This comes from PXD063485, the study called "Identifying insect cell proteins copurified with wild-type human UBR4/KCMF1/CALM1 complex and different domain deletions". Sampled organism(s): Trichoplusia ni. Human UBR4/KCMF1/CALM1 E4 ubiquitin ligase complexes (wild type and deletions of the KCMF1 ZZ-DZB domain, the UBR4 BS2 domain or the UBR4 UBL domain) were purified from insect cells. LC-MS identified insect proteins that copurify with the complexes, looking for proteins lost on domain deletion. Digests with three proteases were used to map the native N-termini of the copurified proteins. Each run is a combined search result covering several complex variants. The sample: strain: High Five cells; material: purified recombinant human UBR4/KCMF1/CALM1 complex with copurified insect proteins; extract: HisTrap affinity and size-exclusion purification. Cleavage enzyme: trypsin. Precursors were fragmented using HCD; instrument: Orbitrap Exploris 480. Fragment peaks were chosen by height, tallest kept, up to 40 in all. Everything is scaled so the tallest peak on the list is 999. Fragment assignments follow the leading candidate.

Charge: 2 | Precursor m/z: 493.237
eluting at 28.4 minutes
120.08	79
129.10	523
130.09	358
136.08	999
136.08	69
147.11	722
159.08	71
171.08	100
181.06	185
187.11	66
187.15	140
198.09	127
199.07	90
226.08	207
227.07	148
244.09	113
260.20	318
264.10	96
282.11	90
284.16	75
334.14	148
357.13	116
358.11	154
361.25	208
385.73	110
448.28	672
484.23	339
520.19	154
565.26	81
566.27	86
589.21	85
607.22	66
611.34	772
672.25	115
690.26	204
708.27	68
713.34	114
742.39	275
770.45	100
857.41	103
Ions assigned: y(1) +K = 147.11, y(2) +L = 260.20, y(3) +T = 361.25, y(4) +S = 448.28, y(5) +Y = 611.34, y(6) +M = 742.39, y(7) +D = 857.41, b(2) +QD = 244.09, y(1)-H2O = 129.10, y(1)-NH3 = 130.09, b(2)-H2O = 226.08, b(2)-NH3 = 227.07, b(3)-H2O = 357.13, b(3)-NH3 = 358.11, b(4)-H2O = 520.19, b(5)-H2O = 607.22, b(6)-H2O = 708.27, precursor-H2O^2 = 484.23, Y immonium = 136.08
Peptide matches:
1. QDMYSTLK 0.99
Mods: none | Intensity explained: 74% | Measured neutral mass: 984.459 Da | Stretches of unproven order: none